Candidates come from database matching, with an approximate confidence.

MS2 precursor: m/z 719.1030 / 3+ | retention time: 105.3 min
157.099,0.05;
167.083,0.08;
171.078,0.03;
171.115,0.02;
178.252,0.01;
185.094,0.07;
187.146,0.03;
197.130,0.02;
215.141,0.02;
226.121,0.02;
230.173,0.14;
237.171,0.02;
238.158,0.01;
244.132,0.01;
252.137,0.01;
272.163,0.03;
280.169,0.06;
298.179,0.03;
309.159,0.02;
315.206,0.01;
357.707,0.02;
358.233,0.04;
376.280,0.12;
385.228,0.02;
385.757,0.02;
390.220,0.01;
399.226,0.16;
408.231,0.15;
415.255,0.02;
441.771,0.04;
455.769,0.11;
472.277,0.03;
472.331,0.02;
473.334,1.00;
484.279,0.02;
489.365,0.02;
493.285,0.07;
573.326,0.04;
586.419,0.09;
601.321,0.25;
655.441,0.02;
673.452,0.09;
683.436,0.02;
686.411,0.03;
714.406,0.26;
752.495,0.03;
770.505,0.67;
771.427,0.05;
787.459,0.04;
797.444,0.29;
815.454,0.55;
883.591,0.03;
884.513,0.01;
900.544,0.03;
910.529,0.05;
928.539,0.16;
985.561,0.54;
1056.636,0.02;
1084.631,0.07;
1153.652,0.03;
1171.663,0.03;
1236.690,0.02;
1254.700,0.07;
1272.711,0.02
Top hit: [+229.1629]-QGGELTIGVSTLPSLPK[+229.1629]
Certainty: 0.99
PTMs: a TMT 6/10/11-plex tag on the N-terminus and a TMT 6/10/11-plex tag on K17 | Monoisotopic mass: 2154.2666 Da | Mass error: +9.6 ppm | Share of listed intensity explained: 89% | Bonds covered: 16 of 16 | Protein's organism: Desulfitobacterium hafniense | Order taken from the database: none
Interpreted peaks:
157.099,0.05 [internal GV];
167.083,0.08 [internal PS-H2O];
171.078,0.03 [none];
171.115,0.02 [internal IG];
178.252,0.01 [none];
185.094,0.07 [internal PS];
187.146,0.03 [internal LT-CO];
197.130,0.02 [internal LT-H2O];
215.141,0.02 [internal LT];
226.121,0.02 [internal GVS-H2O];
230.173,0.14 [whole tag];
237.171,0.02 [y2++];
238.158,0.01 [none];
244.132,0.01 [internal GVS];
252.137,0.01 [none];
272.163,0.03 [internal TIG];
280.169,0.06 [internal LPS-H2O];
298.179,0.03 [internal LPS];
309.159,0.02 [none];
315.206,0.01 [none];
357.707,0.02 [none];
358.233,0.04 [b1];
376.280,0.12 [y1];
385.228,0.02 [none];
385.757,0.02 [y5++];
390.220,0.01 [none];
399.226,0.16 [internal STLP];
408.231,0.15 [none];
415.255,0.02 [b2];
441.771,0.04 [none];
455.769,0.11 [none];
472.277,0.03 [b3];
472.331,0.02 [none];
473.334,1.00 [y2];
484.279,0.02 [none];
489.365,0.02 [none];
493.285,0.07 [none];
573.326,0.04 [a4];
586.419,0.09 [y3];
601.321,0.25 [b4];
655.441,0.02 [y4-H2O];
673.452,0.09 [y4];
683.436,0.02 [none];
686.411,0.03 [a5];
714.406,0.26 [b5];
752.495,0.03 [y5-H2O];
770.505,0.67 [y5];
771.427,0.05 [none];
787.459,0.04 [a6];
797.444,0.29 [b6-H2O];
815.454,0.55 [b6];
883.591,0.03 [y6];
884.513,0.01 [none];
900.544,0.03 [a7];
910.529,0.05 [b7-H2O];
928.539,0.16 [b7];
985.561,0.54 [b8];
1056.636,0.02 [a9];
1084.631,0.07 [b9];
1153.652,0.03 [b10-H2O];
1171.663,0.03 [b10];
1236.690,0.02 [none];
1254.700,0.07 [b11-H2O];
1272.711,0.02 [b11]

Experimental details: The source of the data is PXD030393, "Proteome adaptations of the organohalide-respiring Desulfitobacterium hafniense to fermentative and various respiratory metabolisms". Origin (species): Desulfitobacterium hafniense DCB-2. Enzymatic digestion was performed using trypsin. How were the spectra acquired? On Orbitrap Fusion Lumos, using HCD.